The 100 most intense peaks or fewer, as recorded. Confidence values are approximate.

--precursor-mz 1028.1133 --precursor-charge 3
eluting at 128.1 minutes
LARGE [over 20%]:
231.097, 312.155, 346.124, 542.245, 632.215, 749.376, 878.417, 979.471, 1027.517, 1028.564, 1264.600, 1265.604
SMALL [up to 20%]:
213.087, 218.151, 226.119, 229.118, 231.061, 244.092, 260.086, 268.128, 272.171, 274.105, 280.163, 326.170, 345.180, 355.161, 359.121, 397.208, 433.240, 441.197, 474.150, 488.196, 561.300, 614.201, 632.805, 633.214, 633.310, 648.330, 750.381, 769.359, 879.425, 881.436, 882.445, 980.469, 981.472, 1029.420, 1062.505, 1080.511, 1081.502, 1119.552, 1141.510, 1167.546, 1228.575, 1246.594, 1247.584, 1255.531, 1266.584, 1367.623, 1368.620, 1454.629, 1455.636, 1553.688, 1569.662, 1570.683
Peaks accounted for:
218.151 y2 +AK
433.240 y4 +NT
561.300 y5 +Q
648.330 y6 +S
749.376 y7 +T
878.417 y8 +E
979.471 y9 +T
1080.511 y10 +T
1167.546 y11 +S
1264.600 y12 +P
632.805 y12^2+
1367.623 y13 +C
1454.629 y14 +S
1569.662 y15 +D
274.105 b3 +SAD
632.215 b6 +DQD
1141.510 b11
1062.505 y10-H2O
1246.594 y12-H2O
614.201 b6-H2O
213.087 internal-DP
229.118 internal-ID
231.061 internal-DD
231.097 internal-TE
244.092 internal-DQ
260.086 internal-SGD
326.170 internal-DPI
359.121 internal-DDQ
397.208 internal-PIDA
441.197 internal-DPID
474.150 internal-DDQD
633.214 b6 isotope
633.310 y12^2+ isotope
750.381 y7 isotope
879.425 y8 isotope
980.469 y9 isotope
981.472 y9 2nd isotope
1265.604 y12 isotope
1455.636 y14 isotope
Candidate peptides:
#1 SADDQDPIDALSGDLDSCPSTTETSQNTAK (0.99)
Theoretical neutral mass: 3081.3204 Da
Matched intensity: 68%
Bond coverage: 16 of 29
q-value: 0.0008
Order not fixed by the main ion series: S1-D3, D4-D6, P7-L11, S12-L15, N27-T28, A29-K30

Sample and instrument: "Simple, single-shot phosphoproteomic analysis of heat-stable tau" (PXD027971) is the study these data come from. Organisms in this study: Macaca mulatta and Rattus norvegicus. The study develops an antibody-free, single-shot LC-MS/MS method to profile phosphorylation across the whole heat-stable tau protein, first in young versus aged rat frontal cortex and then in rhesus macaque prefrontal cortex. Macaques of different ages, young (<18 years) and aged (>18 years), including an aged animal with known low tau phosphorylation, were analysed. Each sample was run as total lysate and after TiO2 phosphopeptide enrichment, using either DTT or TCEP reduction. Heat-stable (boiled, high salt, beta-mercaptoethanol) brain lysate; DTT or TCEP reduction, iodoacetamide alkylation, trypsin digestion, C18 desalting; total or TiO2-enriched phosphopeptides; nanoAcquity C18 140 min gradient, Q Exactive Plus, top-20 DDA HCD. Sample conditions: material: dorsolateral prefrontal cortex; time: 25.3 years of age; age group: aged; extract: heat-stable fraction, total lysate (unenriched). The enzyme used for digestion was trypsin.